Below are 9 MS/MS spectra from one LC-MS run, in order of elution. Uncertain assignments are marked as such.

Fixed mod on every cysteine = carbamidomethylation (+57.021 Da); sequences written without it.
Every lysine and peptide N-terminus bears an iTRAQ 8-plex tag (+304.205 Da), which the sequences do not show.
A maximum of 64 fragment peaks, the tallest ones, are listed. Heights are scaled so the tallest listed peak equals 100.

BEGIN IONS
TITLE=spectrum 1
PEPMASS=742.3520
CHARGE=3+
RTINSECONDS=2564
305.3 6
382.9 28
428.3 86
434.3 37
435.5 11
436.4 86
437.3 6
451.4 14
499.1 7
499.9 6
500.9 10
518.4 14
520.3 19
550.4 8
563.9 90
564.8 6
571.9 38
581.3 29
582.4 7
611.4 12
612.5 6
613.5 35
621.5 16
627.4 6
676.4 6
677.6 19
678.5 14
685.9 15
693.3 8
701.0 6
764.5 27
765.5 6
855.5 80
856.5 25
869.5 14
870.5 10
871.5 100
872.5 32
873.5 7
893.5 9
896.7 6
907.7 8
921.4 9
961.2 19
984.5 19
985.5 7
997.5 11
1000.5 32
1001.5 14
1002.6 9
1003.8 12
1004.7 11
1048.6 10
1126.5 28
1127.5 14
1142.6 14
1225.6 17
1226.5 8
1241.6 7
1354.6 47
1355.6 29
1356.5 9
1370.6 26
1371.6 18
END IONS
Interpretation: EFCQQEVEPM[Dioxidation]CK - highly likely
Mods: dioxidation on M10
Molecular formula: C79[13C]14H149N23[15N]2O31S3
Neutral mass: 2224.034 Da
Stretches of unproven order: C3-Q4, P9-M10
Ion assignments: {"434.3": "b1", "435.5": "b1 M+1", "436.4": "y4^2", "451.4": "y1", "500.9": "y5^2", "550.4": "y6^2", "563.9": "b6^2", "581.3": "b2", "582.4": "b2 M+1", "611.4": "y2", "612.5": "y2 M+1", "613.5": "b7^2", "869.5": "b4", "870.5": "b4 M+1", "871.5": "y4", "872.5": "y4 M+1", "896.7": "y11^2", "997.5": "b5", "1000.5": "y5", "1001.5": "y5 M+1", "1126.5": "b6", "1127.5": "b6 M+1", "1225.6": "b7", "1226.5": "b7 M+1", "1354.6": "b8", "1355.6": "b8 M+1"}

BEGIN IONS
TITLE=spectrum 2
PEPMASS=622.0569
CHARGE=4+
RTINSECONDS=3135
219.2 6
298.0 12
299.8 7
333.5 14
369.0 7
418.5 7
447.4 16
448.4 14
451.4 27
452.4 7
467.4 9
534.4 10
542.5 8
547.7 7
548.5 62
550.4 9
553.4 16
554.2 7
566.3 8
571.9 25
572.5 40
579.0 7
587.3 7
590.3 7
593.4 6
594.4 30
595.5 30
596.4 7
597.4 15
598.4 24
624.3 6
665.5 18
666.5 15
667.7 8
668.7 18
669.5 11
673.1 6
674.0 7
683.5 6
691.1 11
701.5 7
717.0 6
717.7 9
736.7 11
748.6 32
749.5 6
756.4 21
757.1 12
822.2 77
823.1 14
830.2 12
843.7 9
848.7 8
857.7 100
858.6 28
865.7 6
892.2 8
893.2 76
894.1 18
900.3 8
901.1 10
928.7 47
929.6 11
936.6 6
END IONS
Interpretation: LAEQAERYDDM[Dioxidation]ASAM[Oxidation]K - highly likely
Mods: dioxidation on M11 and oxidation on M15
Molecular formula: C89[13C]14H169N27[15N]2O37S2
Neutral mass: 2484.198 Da
Stretches of unproven order: A2-D9, S13-A14
Ion assignments: {"299.8": "y2^2", "418.5": "b1", "451.4": "y1", "452.4": "y1 M+1", "553.4": "y7^2", "590.3": "a3", "598.4": "y2", "683.5": "y9-H2O^2", "691.1": "b9^2", "748.6": "b10^2", "756.4": "y4", "830.2": "b11^2", "865.7": "b12^2", "928.7": "b6-H2O", "929.6": "b6-H2O M+1"}

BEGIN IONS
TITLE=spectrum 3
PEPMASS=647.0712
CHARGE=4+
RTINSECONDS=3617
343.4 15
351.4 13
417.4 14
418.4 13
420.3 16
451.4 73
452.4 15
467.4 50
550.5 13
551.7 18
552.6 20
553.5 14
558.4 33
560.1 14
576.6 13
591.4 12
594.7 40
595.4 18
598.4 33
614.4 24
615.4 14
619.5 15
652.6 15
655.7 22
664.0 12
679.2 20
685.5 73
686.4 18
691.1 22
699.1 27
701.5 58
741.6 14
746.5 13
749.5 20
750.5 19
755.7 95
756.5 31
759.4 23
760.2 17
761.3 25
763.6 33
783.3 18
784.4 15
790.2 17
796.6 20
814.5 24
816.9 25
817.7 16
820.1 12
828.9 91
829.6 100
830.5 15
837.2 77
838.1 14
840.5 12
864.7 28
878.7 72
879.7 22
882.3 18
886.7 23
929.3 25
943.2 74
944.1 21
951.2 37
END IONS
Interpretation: LAEQAERYDEM[Dioxidation]VESM[Oxidation]K - highly likely
Mods: dioxidation on M11 and oxidation on M15
Molecular formula: C94[13C]14H177N27[15N]2O39S2
Neutral mass: 2584.256 Da
Stretches of unproven order: L1-Q4, A5-D9
Ion assignments: {"451.4": "y1", "452.4": "y1 M+1", "598.4": "y2", "685.5": "y3", "686.4": "y3 M+1", "691.1": "b9^2", "746.5": "b4", "755.7": "b10^2", "814.5": "y4", "837.2": "b11^2", "886.7": "b12^2", "951.2": "b13^2"}

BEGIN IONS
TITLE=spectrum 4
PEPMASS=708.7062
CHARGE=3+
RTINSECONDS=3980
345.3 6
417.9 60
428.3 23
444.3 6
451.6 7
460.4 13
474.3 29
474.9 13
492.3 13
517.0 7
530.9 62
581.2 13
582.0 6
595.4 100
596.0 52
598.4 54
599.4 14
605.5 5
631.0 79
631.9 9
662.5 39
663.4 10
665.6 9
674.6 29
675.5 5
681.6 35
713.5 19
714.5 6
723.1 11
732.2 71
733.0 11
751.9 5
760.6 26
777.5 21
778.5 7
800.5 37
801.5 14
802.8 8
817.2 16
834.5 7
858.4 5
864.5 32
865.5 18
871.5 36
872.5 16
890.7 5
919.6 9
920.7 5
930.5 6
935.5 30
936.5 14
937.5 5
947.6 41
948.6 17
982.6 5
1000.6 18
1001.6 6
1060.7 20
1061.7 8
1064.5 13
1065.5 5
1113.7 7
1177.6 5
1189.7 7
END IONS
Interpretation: RFD[Dehydrated]EILEASDGIM[Oxidation]VAR - about even; alternatively RFDE[Dehydrated]ILEASDGIM[Oxidation]VAR - less likely
Neutral mass: 2123.097 Da
Ion assignments for the leading candidate: {"345.3": "y3", "417.9": "b4^2", "474.3": "b5^2 or y4-H2O", "492.3": "y4", "530.9": "b6^2", "595.4": "b7^2", "605.5": "y5", "631.0": "b8^2", "662.5": "y6", "663.4": "y6 M+1", "665.6": "b9-H2O^2", "674.6": "b9^2", "723.1": "b10-H2O^2", "732.2": "b10^2", "760.6": "b11^2", "777.5": "y7", "778.5": "y7 M+1", "817.2": "b12^2", "834.5": "b4", "864.5": "y8", "865.5": "y8 M+1", "890.7": "b13^2", "919.6": "a5", "930.5": "b5-NH3", "935.5": "y9", "936.5": "y9 M+1", "947.6": "b5", "948.6": "b5 M+1", "1060.7": "b6", "1061.7": "b6 M+1", "1064.5": "y10", "1065.5": "y10 M+1", "1177.6": "y11", "1189.7": "b7"}

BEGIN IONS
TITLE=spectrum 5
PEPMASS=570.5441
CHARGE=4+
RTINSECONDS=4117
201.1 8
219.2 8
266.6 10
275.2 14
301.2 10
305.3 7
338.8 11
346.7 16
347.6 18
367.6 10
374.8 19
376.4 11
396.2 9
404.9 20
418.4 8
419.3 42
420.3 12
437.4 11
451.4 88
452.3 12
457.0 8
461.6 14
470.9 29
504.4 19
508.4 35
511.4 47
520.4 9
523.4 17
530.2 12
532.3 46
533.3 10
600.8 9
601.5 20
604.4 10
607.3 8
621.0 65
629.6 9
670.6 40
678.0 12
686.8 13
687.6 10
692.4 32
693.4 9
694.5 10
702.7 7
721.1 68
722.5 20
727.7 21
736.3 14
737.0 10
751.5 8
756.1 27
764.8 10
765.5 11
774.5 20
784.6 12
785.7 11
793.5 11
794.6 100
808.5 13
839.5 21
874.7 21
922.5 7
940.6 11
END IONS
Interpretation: NICFTVW[Dioxidation]DVGGQDK - highly likely
Mods: dioxidation on W7
Molecular formula: C86[13C]14H155N25[15N]2O31S
Neutral mass: 2278.147 Da
Stretches of unproven order: Q12-D13
Ion assignments: {"376.4": "y4^2", "404.9": "y5^2", "419.3": "b1", "420.3": "b1 M+1", "451.4": "y1", "452.3": "y1 M+1", "504.4": "a2", "532.3": "b2", "533.3": "b2 M+1", "621.0": "y8^2", "629.6": "b7^2", "670.6": "y9^2", "678.0": "b8-H2O^2", "686.8": "b8^2", "692.4": "b3", "693.4": "b3 M+1", "694.5": "y3", "721.1": "y10^2", "736.3": "b9^2", "751.5": "y4", "764.8": "b10^2", "784.6": "b11-H2O^2", "793.5": "b11^2", "794.6": "y11^2", "808.5": "y5", "839.5": "b4", "874.7": "y12^2", "940.6": "b5"}

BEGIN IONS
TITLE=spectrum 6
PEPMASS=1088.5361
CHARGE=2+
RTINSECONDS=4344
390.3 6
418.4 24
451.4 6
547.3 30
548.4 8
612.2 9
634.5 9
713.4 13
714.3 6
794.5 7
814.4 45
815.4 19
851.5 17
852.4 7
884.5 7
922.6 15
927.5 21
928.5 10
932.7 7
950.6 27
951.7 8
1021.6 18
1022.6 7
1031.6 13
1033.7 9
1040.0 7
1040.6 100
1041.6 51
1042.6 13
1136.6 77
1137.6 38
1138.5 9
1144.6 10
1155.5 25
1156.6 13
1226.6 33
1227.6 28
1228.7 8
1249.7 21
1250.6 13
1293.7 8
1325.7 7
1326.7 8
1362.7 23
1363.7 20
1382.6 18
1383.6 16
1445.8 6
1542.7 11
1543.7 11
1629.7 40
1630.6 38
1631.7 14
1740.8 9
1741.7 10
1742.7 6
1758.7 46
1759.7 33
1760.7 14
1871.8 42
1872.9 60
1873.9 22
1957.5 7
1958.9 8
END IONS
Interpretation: LESCGVADLITTCYGGR - almost certain
Mods: only the fixed ones
Molecular formula: C84[13C]7H150N25[15N]O31S2
Neutral mass: 2175.058 Da
Stretches of unproven order: C13-R17
Ion assignments: {"390.3": "a1", "418.4": "b1", "547.3": "b2", "548.4": "b2 M+1", "612.2": "y5", "634.5": "b3", "713.4": "y6", "714.3": "y6 M+1", "794.5": "b4", "814.4": "y7", "815.4": "y7 M+1", "851.5": "b5", "852.4": "b5 M+1", "922.6": "a6", "927.5": "y8", "928.5": "y8 M+1", "932.7": "b6-H2O", "950.6": "b6", "951.7": "b6 M+1", "1021.6": "b7", "1040.6": "y9", "1041.6": "y9 M+1", "1136.6": "b8", "1137.6": "b8 M+1", "1155.5": "y10", "1156.6": "y10 M+1", "1226.6": "y11", "1227.6": "y11 M+1", "1249.7": "b9", "1250.6": "b9 M+1", "1325.7": "y12", "1362.7": "b10", "1363.7": "b10 M+1", "1382.6": "y13", "1383.6": "y13 M+1", "1445.8": "b11-H2O", "1542.7": "y14", "1543.7": "y14 M+1", "1629.7": "y15", "1630.6": "y15 M+1", "1740.8": "y16-H2O", "1741.7": "y16-NH3", "1742.7": "y16-NH3 M+1", "1758.7": "y16", "1759.7": "y16 M+1"}

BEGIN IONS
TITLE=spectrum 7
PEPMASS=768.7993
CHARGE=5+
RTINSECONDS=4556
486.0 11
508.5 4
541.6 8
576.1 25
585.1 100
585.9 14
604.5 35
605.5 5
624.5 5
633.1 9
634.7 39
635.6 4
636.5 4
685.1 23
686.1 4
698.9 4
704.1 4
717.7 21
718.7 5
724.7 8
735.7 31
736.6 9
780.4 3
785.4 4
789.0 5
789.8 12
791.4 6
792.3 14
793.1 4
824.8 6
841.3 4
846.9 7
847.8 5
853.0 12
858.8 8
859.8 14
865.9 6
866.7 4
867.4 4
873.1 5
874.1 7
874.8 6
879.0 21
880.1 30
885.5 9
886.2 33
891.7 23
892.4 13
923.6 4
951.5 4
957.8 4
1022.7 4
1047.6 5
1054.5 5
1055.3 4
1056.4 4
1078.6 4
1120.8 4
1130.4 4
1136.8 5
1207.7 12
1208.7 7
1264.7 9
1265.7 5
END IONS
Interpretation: EGLLSM[Oxidation]ANAGPNTN[Deamidated]GSQFFITTVPTPHLDGK - highly likely; alternatively EGLLSM[Oxidation]ANAGPN[Deamidated]TNGSQFFITTVPTPHLDGK - less likely
Mods: oxidation on M6 and deamidation on N14
Molecular formula: C155[13C]14H267N43[15N]2O54S
Neutral mass: 3838.960 Da
Stretches of unproven order: E1-L3, L4-A7, P11-F19, P24-T25, P26-H27, L28-D29, G30-K31
Ion assignments for the leading candidate: {"486.0": "y6^2", "508.5": "y2", "585.1": "y8^2", "604.5": "b3", "633.1": "b10^2", "634.7": "y9^2", "685.1": "y10^2", "735.7": "y11^2", "736.6": "y4", "792.3": "y12^2", "859.8": "y21^3", "1022.7": "b7", "1136.8": "b8", "1207.7": "b9", "1208.7": "b9 M+1", "1264.7": "b10", "1265.7": "b10 M+1"}

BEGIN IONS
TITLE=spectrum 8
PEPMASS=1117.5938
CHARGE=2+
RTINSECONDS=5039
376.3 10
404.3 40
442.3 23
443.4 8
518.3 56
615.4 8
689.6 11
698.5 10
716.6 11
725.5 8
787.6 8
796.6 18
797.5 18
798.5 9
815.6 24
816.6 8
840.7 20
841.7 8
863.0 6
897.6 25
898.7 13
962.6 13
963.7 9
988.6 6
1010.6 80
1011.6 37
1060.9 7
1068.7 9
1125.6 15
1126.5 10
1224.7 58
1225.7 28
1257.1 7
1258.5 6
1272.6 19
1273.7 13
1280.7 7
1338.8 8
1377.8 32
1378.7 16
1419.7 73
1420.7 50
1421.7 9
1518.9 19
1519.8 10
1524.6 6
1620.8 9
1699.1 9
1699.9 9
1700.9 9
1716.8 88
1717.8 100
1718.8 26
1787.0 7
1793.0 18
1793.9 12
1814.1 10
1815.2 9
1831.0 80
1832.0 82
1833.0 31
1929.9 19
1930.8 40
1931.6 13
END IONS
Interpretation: VNPTVFFDITAD[Dehydrated]GEPLGR - about even; alternatively VNPTVFFDITADGE[Dehydrated]PLGR - less likely; alternatively VNPTVFFDIT[Dehydrated]ADGEPLGR - less likely
Neutral mass: 2233.173 Da
Ion assignments for the leading candidate: {"376.3": "a1", "404.3": "b1", "442.3": "y4", "443.4": "y4 M+1", "518.3": "b2", "615.4": "b3", "698.5": "b4-H2O", "716.6": "b4", "725.5": "y7", "787.6": "a5", "796.6": "y8", "797.5": "b5-H2O", "815.6": "b5", "816.6": "b5 M+1", "897.6": "y9", "898.7": "y9 M+1", "962.6": "b6", "963.7": "b6 M+1", "1010.6": "y10", "1011.6": "y10 M+1", "1125.6": "y11", "1126.5": "y11 M+1", "1224.7": "b8", "1225.7": "b8 M+1", "1272.6": "y12", "1273.7": "y12 M+1", "1419.7": "y13", "1420.7": "y13 M+1", "1518.9": "y14", "1519.8": "y14 M+1", "1716.8": "y16", "1717.8": "y16 M+1", "1793.0": "b14", "1793.9": "b14 M+1", "1831.0": "y17", "1832.0": "y17 M+1"}

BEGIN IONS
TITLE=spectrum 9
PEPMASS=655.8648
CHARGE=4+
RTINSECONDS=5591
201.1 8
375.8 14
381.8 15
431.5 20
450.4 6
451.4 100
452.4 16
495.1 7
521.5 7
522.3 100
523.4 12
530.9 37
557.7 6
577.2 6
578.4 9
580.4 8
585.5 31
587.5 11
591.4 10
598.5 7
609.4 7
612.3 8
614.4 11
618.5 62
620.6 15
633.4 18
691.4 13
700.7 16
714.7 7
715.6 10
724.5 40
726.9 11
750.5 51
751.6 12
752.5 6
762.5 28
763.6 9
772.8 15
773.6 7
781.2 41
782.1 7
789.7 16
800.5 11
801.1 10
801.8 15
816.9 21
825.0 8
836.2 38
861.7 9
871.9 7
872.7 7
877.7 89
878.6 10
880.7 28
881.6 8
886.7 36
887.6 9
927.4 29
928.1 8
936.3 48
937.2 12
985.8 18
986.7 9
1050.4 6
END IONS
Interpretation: SGELAVQALEQFATVVEAK with a sodium ion in place of a proton (+21.982 Da); the site is not settled - highly likely
Neutral mass: 2619.430 Da
Ion assignments: {"375.8": "y4^2", "431.5": "b6^2 or b2-H2O", "451.4": "y1", "452.4": "y1 M+1", "522.3": "y2", "523.4": "y2 M+1", "530.9": "b8^2", "578.4": "b3", "587.5": "b9^2", "633.4": "y3-H2O", "691.4": "b4", "715.6": "y10-H2O^2", "724.5": "y10^2", "726.9": "b11^2", "750.5": "y4", "751.6": "y4 M+1", "762.5": "b5", "763.6": "b5 M+1", "781.2": "y11^2", "800.5": "b12^2", "816.9": "y12^2", "836.2": "b13^2", "861.7": "b6", "877.7": "b14-H2O^2", "880.7": "y13^2", "886.7": "b14^2", "936.3": "b15^2", "985.8": "b16^2", "1050.4": "b17^2"}

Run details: Derived from Rattus rattus. Experimental condition: material: INS-1E insulinoma cells; strain: INS-1E. The digestion used trypsin. Fragmentation by CID; spectra measured on LTQ Orbitrap Velos. Fragments were measured at unit resolution, so match them within 0.5 m/z.